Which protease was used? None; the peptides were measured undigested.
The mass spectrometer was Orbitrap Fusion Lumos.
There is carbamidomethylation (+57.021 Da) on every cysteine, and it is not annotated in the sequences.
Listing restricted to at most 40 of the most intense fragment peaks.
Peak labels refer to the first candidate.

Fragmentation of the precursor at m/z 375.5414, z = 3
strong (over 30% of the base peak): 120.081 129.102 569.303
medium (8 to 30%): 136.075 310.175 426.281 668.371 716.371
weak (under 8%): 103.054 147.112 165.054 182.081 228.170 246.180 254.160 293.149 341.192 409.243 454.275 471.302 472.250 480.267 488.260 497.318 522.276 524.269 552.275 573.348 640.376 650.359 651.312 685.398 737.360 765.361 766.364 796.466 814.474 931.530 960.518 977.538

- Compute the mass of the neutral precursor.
  Computed: 1123.602 Da. Method: (m/z − 1.00728) × 3.

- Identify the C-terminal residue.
  Tyrosine [Y].

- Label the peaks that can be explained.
  569.303: internal-PRSID
120.081: F immonium
668.371: internal-PRSIDV
716.371: b6
136.075: Y immonium
310.175: y2
977.538: y8
182.081: y1
960.518: y8-NH3
472.250: internal-RSID
409.243: y3
293.149: y2-NH3
341.192: internal-PRS
454.275: internal-PRSI
524.269: y4
480.267: y8-H2O^2+
488.260: b4

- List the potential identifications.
  FPRSIDVKY [99%]

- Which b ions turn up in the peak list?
  b4 and b6.

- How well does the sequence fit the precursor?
  Expected m/z 375.5415; deviation -0.2 ppm.

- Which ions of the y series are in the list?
  y1, y2, y3, y4 and y8.